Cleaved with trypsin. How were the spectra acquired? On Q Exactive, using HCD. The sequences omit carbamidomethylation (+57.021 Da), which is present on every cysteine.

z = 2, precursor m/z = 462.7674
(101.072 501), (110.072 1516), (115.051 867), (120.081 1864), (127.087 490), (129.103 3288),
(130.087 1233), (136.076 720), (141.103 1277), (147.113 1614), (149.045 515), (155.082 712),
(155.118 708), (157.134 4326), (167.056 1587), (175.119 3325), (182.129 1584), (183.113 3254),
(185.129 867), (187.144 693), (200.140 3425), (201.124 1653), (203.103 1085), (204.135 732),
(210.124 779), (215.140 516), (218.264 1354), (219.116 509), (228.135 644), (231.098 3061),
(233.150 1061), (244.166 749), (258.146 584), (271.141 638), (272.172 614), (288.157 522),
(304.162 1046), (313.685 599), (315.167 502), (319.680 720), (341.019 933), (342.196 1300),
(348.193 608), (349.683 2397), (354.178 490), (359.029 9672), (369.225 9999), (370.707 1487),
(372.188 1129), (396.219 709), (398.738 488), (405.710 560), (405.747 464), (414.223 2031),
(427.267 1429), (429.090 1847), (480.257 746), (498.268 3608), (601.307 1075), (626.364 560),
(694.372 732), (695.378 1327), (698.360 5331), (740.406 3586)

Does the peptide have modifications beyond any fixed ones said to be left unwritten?
Reportable modification: yes; a diglycine remnant of ubiquitin on K3.

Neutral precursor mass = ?
M = (m/z − 1.00728) × 2 = 923.520 Da.

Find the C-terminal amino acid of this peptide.
Arginine (R).

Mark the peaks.
157.134: a2; 175.119: y1; 185.129: b2; 272.172: y2; 369.225: y3; 370.707: y5^2; 427.267: b3; 480.257: y4-H2O; 498.268: y4; 740.406: y5

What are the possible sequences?
ALK[GG]EPPR
ID confidence: probable
Runners-up: none in contention